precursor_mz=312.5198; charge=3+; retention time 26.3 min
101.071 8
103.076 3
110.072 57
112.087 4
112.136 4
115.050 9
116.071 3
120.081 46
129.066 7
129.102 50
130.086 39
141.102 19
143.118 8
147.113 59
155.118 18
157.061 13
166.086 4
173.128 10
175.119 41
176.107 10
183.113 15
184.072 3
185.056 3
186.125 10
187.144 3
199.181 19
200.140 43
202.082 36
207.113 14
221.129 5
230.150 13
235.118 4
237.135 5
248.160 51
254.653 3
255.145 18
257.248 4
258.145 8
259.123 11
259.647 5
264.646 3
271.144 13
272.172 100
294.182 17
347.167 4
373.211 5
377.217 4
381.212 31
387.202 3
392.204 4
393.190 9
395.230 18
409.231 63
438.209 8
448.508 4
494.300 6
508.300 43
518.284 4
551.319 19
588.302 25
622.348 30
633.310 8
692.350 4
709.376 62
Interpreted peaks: 175.12 y1 +R, 272.17 y2 +P, 409.23 y3 +H, 508.30 y4 +V, 254.65 y4++, 622.35 y5 +N, 709.38 y6 +S, 255.15 y2-NH3, 392.20 y3-NH3, 692.35 y6-NH3, 199.18 a2, 184.07 internal SN-H2O, 202.08 internal SN, 235.12 internal HP, 237.14 internal VH, 438.21 internal SNVH, 110.07 imm(H), 112.09 imm(R-NH3)
Candidates:
- LLSNVHPR (99%)
Intensity explained: 43%; Order taken from the database: none

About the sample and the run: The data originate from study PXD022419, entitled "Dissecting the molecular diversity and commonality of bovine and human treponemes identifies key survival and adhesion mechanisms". Enzyme used for proteolysis: trypsin. Note that the instrument was Q Exactive.